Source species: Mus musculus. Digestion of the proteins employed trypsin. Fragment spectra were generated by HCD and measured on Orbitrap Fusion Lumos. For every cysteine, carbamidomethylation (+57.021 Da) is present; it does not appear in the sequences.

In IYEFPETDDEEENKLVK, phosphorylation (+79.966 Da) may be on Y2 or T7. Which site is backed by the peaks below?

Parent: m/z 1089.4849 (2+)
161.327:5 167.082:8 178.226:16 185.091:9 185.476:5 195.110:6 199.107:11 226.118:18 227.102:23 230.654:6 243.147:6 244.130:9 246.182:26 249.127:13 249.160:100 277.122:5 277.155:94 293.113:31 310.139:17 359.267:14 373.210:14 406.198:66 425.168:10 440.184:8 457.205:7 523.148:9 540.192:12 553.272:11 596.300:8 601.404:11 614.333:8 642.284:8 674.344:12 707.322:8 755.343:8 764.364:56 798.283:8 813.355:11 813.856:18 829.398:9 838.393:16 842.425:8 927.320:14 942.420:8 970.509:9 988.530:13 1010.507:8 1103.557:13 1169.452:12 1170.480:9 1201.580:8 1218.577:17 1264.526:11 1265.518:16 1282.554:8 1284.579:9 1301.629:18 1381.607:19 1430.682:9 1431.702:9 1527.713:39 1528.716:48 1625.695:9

The ions b2 at 277.155, b3 at 406.198 and y13^2 at 813.355 fit T7 and not Y2. The site is T7: IYEFPET[Phospho]DDEEENKLVK.

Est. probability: 99%
Fragment ions: y2 246.18 | y3 359.27 | y5 601.40 | y8 988.53 | y9 1103.56 | y10 1218.58 | y13 1625.70 | y13^2 813.36 | b2 277.16 | b3 406.20 | b4 553.27 | y11-H3PO4 1301.63 | y12-H3PO4 1430.68 | y13-H3PO4 1527.71 | y13-H3PO4^2 764.36 | a2 249.16 | PE-CO internal 199.11 | PE internal 227.10 | NK internal 243.15 | YE internal 293.11 | YEF internal 440.18 | y13^2 isotope 813.86 | y13-H3PO4 isotope 1528.72